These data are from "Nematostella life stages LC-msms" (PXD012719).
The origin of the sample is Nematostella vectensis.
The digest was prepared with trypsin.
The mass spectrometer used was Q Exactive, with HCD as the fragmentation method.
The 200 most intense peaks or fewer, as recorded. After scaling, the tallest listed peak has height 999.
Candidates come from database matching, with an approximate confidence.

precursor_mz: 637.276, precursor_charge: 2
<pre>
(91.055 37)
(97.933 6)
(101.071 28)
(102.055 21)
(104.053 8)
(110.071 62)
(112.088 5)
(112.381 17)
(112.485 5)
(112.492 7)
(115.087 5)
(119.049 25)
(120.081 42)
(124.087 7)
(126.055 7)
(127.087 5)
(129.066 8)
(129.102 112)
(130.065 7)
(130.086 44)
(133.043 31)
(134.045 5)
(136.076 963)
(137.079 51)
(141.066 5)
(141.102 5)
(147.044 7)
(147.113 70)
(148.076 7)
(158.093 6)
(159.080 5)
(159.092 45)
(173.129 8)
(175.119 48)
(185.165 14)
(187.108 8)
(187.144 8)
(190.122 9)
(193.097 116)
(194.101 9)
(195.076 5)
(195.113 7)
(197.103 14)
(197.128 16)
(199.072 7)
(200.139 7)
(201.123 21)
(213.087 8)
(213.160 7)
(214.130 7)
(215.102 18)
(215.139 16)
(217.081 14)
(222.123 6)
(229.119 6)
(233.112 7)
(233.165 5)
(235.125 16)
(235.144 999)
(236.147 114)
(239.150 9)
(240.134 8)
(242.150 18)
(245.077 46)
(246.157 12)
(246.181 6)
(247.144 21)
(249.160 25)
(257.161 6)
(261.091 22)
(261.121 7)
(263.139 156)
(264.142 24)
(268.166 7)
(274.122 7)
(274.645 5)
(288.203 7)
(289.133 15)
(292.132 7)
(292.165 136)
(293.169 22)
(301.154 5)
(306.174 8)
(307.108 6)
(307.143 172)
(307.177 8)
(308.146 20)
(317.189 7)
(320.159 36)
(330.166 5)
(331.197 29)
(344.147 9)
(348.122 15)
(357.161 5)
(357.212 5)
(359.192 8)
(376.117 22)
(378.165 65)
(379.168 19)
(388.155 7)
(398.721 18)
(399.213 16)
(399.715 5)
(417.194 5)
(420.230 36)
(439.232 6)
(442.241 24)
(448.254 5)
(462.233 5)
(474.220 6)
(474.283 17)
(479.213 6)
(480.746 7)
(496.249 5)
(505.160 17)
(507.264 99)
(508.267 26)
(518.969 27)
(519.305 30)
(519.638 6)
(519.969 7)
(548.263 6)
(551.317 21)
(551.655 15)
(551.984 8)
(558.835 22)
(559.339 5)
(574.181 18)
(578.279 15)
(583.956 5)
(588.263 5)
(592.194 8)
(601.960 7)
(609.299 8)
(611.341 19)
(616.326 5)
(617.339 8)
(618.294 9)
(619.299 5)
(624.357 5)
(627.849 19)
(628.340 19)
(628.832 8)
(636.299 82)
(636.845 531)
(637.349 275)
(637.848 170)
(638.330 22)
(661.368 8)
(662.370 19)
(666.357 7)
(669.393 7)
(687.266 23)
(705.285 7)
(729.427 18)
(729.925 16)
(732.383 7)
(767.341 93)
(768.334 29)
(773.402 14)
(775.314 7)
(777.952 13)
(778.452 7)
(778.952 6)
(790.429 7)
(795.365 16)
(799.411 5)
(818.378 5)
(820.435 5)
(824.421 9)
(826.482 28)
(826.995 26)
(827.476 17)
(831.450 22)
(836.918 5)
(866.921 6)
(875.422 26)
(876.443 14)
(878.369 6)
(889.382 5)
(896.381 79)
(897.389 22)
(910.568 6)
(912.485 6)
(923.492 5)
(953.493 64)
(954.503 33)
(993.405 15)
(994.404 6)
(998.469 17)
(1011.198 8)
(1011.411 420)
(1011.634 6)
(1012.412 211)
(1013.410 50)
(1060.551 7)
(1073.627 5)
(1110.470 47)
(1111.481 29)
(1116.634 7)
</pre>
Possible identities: {"YVDEMESLC(cam)K": "high, 99%"}
Modified residues: carbamidomethylation on C9
Chemical formula: C53H84N12O20S2
Share of listed intensity explained: 57%
Bonds covered: 8 of 9
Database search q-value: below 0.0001
Species: Nematostella vectensis
Peak assignments:
ion	m/z
y1	147.113
y2	307.143
y3	420.230
y4	507.264
y6	767.341
y7	896.381
y8	1011.411
y9	1110.470
b2	263.139
b3	378.165
y1-H2O	129.102
y1-NH3	130.086
y2-H2O	289.133
y5-H2O	618.294
y7-H2O	878.369
y8-H2O	993.405
a2	235.144
internal SL-CO	173.129
internal VD-CO	187.108
internal ES-H2O	199.072
internal SL	201.123
internal VD	215.102
internal ES	217.081
internal DE	245.077
internal EM	261.091
internal LC(cam)	274.122
internal ESL	330.166
internal VDE	344.147
internal MES	348.122
internal DEM	376.117
internal DEME	505.160
immonium E	102.055
immonium M	104.053
immonium C(cam)	133.043
immonium Y	136.076
immonium C(cam) 13C	134.045
immonium Y 13C	137.079
a2 13C	236.147
b2 13C	264.142
y2 13C	308.146
b3 13C	379.168
y4 13C	508.267
y5-H2O 13C	619.299
y7 13C	897.389
y8-H2O 13C	994.404
y8 13C	1012.412
y8 13C2	1013.410
y9 13C	1111.481